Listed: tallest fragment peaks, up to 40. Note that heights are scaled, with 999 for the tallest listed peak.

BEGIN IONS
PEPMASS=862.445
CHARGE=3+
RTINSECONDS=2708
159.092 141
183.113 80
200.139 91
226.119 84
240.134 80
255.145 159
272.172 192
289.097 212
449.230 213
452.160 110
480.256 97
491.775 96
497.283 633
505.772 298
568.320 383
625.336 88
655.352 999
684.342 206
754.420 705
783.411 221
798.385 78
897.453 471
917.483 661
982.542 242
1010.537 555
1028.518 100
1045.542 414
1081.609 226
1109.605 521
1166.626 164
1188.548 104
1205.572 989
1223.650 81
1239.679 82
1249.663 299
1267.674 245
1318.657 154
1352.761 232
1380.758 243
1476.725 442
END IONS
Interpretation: VNDRAQVNLVGTIC(cam)QYVSAPQPR 99%
Modified residues: carbamidomethylation on C14
Formula: C110H181N35O35S
Monoisotopic mass: 2584.3180 Da
Explained intensity: 94%
Taxon: Drosophila melanogaster
Neutral mass: 2584.313 Da
Ions assigned:
226.119	internal PQ
255.145	y2-NH3
272.172	y2
289.097	internal C(cam)Q
449.230	b8^2+
452.160	internal C(cam)QY
480.256	y4-NH3
497.283	y4
505.772	b9^2+
568.320	y5
625.336	b12-H2O^2+
655.352	y6
684.342	b6
754.420	y7
783.411	b7
897.453	b8
917.483	y8
982.542	a9
1010.537	b9
1028.518	y9-NH3
1045.542	y9
1081.609	a10
1109.605	b10
1166.626	b11
1188.548	y10-NH3
1205.572	y10
1239.679	a12
1249.663	b12-H2O
1267.674	b12
1318.657	y11
1352.761	a13
1380.758	b13
1476.725	y13

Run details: The sample derives from Drosophila melanogaster. Sample details: material: ovary; genotype: transgenic Zucchini-TurboID; treatment: bait: Zucchini-TurboID; extract: streptavidin-enriched biotinylated peptides. Enzymatic digestion was performed using trypsin. Instrument: Orbitrap Eclipse, HCD.